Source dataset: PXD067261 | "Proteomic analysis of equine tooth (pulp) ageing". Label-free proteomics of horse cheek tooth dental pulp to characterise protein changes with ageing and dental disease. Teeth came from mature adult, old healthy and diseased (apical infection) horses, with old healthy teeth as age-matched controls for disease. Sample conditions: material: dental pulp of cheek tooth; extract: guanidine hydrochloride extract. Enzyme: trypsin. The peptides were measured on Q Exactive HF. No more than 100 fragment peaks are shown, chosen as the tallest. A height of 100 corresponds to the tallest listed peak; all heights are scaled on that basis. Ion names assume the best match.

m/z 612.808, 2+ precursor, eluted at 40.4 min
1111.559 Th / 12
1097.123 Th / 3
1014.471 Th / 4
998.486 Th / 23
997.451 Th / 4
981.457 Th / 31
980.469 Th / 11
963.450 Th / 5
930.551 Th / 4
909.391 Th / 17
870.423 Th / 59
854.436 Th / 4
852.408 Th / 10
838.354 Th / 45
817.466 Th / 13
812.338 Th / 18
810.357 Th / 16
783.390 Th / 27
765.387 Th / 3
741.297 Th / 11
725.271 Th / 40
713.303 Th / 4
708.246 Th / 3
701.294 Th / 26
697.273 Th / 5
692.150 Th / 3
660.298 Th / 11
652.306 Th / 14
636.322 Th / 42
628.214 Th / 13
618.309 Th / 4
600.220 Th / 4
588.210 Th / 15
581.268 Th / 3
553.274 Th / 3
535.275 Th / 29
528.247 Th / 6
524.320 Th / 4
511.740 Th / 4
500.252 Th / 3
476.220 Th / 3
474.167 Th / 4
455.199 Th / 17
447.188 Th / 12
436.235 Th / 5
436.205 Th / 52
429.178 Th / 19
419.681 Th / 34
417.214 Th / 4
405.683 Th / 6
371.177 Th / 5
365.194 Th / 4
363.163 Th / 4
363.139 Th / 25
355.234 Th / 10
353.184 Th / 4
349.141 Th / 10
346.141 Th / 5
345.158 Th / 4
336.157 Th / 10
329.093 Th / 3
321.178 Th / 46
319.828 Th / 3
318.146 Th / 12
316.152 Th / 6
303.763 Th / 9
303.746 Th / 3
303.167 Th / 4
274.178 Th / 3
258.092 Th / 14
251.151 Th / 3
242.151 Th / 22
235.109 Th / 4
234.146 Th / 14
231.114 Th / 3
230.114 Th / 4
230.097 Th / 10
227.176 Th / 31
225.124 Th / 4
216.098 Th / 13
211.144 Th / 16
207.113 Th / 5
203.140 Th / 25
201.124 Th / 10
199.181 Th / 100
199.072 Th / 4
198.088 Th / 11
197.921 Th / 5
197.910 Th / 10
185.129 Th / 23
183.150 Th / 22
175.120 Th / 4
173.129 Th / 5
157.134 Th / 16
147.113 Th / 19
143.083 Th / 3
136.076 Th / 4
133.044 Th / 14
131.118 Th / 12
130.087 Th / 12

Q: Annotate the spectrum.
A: 203.140: y2 +LA; 274.178: y3 +A; 524.320: y5 +HL; 854.436: y8 +SEN; 1014.471: y9 +C(cam); 211.144: b2 +LP; 371.177: b3 +C(cam); 701.294: b6 +SEN; 838.354: b7 +H; 419.681: b7++; 476.220: b8++ +L; 511.740: b9++ +A; 185.129: y2-H2O; 997.451: y9-NH3; 183.150: a2; 810.357: a7; 133.044: immonium C(cam)

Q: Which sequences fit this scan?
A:
* LPC(cam)SENHLALA	0.95

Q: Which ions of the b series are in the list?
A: b2, b3, b6, b7, b8 and b9.

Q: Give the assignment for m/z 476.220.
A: The annotation at m/z 476.220 is b8++, which stands for the first 8 residues (LPCSENHL), charge 2+.

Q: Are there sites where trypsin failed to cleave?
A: Missed cleavages: none.

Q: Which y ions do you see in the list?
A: y2, y3, y5, y8 and y9.